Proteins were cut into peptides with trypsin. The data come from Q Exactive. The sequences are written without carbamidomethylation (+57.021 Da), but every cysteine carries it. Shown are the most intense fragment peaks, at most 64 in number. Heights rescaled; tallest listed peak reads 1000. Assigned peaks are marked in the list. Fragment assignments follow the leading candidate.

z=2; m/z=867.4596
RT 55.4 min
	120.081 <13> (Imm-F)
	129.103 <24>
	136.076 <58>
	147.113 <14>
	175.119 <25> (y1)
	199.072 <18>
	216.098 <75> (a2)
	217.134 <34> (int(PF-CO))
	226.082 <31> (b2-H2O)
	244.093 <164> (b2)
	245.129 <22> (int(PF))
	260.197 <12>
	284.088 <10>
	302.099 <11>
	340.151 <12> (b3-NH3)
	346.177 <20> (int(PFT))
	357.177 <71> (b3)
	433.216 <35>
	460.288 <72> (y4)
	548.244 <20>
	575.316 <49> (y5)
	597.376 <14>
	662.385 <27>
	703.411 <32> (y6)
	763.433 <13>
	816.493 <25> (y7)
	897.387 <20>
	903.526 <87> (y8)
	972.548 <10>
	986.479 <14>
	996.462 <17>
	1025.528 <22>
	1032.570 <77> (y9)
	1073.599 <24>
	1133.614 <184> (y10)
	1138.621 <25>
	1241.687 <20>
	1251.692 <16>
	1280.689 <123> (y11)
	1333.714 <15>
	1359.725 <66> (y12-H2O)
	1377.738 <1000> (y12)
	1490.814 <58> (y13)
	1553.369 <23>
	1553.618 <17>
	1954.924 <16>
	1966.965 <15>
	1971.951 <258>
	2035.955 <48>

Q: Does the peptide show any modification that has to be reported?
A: None.

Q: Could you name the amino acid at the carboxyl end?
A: R, that is, arginine.

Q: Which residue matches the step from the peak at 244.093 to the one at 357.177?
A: Spacing 113.084 -> leucine or isoleucine (L/I), residue mass 113.084.

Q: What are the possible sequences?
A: {"NELPFTESLKDTIAR": "99%"}
Likely interfering peptide: KAGVQIIFDTPAYAIK/2 at m/z 867.99, with y1 147.113, y2 260.197, b6 597.376, y6 662.385, y7 763.433, b9 972.548, y9 1025.528, b10 1073.599, y10 1138.621, b12 1241.687, y11 1251.692